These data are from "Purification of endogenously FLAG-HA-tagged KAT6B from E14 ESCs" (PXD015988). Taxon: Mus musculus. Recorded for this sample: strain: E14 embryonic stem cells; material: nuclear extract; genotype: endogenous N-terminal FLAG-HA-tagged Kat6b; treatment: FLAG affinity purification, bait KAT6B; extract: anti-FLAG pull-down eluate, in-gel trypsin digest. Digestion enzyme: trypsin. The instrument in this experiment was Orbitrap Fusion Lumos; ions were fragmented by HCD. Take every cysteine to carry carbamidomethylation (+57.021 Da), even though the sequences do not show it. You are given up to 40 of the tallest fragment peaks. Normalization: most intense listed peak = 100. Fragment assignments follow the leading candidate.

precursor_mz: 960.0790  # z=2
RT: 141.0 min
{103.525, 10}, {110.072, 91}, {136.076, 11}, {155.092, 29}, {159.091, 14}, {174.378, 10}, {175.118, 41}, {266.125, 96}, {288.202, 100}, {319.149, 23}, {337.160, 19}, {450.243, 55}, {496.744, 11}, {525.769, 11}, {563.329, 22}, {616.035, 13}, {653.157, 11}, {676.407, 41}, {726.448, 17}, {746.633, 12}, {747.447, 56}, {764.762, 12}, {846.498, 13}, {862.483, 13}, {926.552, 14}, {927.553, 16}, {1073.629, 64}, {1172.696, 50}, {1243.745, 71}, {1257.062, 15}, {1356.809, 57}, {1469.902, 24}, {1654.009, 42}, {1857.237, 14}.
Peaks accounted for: 175.118 [y1+ +R], 288.202 [y2+ +L], 726.448 [y6+], 926.552 [y8+ +VT], 1073.629 [y9+ +F], 1172.696 [y10+ +V], 1243.745 [y11+ +A], 1356.809 [y12+ +L], 1469.902 [y13+ +L], 1654.009 [y15+ +AL], 266.125 [b2+ +HQ], 337.160 [b3+ +A], 450.243 [b4+ +L], 563.329 [b5+ +L], 676.407 [b6+ +L], 747.447 [b7+ +A], 319.149 [b3-H2O+], 110.072 [immonium H], 927.553 [y8+ isotope]
What it could be:
- HQALLLAVFVTPLIDLR | very strong, 99%
PTMs: none | Calculated mass: 1918.1404 Da | Share of listed intensity explained: 82% | Cleavages seen: 11 of 16 | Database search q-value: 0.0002 | Protein: DNA mismatch repair protein Msh2 (Msh2, P43247) | Organism: Mus musculus | Precursor neutral mass: 1918.143 Da | Order taken from the database: H1-Q2, V10-T11, P12-D15